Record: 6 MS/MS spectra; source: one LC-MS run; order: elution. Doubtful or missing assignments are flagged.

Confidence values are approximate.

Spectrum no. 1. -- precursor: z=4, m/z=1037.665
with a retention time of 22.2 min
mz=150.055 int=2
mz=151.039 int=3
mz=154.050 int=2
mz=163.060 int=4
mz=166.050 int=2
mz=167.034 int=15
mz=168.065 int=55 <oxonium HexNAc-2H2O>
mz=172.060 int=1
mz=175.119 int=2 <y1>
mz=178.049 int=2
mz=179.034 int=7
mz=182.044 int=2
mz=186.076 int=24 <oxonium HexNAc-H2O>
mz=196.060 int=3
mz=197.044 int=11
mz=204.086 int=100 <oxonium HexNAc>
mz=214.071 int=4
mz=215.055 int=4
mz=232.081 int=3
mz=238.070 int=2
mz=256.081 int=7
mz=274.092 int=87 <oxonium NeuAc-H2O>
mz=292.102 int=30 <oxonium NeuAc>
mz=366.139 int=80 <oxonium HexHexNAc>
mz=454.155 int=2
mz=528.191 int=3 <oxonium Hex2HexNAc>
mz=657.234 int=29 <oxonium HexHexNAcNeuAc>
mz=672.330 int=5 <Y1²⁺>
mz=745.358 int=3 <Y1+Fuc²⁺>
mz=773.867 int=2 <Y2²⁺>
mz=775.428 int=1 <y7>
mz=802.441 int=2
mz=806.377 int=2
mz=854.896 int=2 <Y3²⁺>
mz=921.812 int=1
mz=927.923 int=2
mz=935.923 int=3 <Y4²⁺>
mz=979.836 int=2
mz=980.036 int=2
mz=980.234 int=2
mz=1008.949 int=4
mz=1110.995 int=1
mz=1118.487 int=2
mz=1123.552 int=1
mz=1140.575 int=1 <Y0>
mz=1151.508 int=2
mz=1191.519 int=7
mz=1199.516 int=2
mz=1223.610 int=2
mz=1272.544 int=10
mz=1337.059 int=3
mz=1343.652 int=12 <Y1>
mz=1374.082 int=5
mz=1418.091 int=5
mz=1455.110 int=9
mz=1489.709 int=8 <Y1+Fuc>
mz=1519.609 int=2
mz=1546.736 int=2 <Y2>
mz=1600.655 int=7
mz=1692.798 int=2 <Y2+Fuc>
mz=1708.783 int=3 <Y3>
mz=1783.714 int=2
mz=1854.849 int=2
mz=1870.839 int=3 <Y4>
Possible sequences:
#1 NN[Glycan:HexNAc5Hex6Fuc1NeuAc3]HTASILDR (0.90)
Calculated monoisotopic mass: 4146.6263 Da

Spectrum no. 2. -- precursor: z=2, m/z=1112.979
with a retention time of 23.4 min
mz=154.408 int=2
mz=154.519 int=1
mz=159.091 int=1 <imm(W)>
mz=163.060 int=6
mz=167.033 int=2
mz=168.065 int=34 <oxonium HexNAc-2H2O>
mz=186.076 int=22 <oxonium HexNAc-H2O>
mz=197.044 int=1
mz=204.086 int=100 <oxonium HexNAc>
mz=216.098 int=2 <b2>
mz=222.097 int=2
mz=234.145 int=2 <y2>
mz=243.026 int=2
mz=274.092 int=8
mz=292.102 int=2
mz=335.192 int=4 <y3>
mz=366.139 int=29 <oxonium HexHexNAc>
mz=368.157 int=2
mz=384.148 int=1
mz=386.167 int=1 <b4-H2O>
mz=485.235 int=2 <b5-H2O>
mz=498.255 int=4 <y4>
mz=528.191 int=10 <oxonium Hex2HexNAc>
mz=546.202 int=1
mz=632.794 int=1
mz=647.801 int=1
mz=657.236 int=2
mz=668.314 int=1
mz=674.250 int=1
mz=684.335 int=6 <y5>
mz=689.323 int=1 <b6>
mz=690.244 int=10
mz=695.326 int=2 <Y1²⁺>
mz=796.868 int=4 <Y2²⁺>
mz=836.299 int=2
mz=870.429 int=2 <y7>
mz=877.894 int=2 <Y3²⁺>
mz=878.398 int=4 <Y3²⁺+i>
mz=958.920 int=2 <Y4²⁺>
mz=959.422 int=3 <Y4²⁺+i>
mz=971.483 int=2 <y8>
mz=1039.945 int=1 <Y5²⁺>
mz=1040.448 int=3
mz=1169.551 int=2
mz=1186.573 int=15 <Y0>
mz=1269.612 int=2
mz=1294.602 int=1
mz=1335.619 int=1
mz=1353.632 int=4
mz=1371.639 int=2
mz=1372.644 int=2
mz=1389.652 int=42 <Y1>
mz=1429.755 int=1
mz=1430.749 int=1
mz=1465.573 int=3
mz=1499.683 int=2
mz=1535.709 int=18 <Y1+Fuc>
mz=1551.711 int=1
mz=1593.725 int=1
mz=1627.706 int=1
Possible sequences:
#1 NTTSVWYTSK with an N-glycan of about 1038 Da, composition not settled (0.90)

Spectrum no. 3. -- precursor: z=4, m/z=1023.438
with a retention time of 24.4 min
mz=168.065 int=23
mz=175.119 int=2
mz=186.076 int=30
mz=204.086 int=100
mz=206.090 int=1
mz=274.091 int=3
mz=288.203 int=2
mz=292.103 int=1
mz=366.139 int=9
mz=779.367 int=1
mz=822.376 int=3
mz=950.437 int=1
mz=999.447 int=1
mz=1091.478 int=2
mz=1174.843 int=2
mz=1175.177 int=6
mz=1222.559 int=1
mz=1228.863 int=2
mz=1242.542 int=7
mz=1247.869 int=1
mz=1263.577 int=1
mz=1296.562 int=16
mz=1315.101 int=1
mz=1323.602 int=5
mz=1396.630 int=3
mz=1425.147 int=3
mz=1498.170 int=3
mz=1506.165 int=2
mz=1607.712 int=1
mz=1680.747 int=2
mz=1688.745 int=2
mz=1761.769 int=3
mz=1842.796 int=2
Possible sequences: no confident match

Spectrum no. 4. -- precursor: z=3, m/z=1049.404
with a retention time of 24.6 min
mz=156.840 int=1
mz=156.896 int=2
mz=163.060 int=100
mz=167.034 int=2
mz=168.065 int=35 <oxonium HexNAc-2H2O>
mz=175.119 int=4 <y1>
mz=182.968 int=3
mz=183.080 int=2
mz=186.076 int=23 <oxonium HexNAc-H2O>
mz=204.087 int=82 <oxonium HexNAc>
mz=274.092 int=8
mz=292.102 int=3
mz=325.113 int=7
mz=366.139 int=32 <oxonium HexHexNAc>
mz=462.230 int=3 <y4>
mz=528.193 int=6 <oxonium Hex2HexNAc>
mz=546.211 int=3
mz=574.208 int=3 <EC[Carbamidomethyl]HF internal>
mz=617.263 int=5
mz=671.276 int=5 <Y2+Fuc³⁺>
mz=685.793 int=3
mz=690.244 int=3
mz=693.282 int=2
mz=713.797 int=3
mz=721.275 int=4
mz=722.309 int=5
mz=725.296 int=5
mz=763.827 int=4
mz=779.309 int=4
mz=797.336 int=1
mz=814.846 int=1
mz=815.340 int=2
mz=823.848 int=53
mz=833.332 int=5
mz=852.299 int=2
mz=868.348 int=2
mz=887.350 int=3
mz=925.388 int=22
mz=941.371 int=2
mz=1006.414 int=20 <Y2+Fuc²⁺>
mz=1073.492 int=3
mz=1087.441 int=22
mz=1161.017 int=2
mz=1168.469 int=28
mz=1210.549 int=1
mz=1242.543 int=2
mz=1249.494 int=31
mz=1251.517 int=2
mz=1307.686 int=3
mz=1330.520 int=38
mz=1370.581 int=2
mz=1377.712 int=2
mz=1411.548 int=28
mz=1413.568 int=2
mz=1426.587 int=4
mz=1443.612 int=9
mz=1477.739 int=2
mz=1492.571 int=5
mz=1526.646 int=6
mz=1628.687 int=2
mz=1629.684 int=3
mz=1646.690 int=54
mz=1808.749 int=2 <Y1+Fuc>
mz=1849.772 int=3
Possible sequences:
#1 YEC[Carbamidomethyl]HFFNGTER carrying about 1687 Da of N-glycan of unsettled composition (0.90)

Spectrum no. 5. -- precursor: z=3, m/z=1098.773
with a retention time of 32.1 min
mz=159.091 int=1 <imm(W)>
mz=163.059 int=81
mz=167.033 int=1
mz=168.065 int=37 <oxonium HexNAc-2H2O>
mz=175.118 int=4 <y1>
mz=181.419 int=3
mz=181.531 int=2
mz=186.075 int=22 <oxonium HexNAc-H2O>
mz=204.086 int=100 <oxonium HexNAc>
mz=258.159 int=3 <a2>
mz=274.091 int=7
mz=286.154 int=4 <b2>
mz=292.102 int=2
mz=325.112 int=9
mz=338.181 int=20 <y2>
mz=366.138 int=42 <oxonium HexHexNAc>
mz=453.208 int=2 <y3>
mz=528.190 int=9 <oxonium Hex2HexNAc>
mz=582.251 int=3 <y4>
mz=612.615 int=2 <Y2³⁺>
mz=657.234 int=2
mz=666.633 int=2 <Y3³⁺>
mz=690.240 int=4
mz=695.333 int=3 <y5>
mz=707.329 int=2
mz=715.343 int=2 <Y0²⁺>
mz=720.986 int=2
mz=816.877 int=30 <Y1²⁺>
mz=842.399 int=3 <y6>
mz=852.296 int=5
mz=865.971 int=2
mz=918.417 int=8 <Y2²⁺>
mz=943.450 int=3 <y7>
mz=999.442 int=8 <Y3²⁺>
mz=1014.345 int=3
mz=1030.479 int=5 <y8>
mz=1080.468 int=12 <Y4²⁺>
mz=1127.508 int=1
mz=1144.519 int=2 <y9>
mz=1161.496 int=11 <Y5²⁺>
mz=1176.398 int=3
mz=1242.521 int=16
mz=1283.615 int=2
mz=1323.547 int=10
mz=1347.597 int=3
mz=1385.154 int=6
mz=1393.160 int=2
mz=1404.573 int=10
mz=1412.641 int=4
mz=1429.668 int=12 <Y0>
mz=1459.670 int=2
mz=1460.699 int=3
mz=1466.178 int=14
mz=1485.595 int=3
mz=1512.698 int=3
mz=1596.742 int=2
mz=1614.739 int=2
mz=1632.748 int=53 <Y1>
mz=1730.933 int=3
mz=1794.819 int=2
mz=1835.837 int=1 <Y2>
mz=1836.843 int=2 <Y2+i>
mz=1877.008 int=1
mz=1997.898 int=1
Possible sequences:
#1 VWNSTFIEDYR carrying about 1865 Da of N-glycan of unsettled composition (0.90)

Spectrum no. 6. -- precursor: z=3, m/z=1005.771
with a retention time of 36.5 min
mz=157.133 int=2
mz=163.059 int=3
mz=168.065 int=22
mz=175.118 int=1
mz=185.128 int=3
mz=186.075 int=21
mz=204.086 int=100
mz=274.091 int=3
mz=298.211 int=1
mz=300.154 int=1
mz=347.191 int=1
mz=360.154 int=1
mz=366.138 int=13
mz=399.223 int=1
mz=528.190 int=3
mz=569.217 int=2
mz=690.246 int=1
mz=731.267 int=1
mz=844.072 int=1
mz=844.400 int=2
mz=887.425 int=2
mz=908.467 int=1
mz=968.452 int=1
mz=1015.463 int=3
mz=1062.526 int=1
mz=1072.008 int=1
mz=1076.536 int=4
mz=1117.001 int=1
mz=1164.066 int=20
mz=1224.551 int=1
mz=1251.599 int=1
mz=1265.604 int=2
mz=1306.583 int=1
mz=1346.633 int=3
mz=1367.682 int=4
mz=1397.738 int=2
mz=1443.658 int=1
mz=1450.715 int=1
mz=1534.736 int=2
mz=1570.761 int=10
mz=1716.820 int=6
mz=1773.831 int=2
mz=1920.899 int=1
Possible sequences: no reliable match

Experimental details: Digestion: trypsin. The data were collected using HCD fragmentation.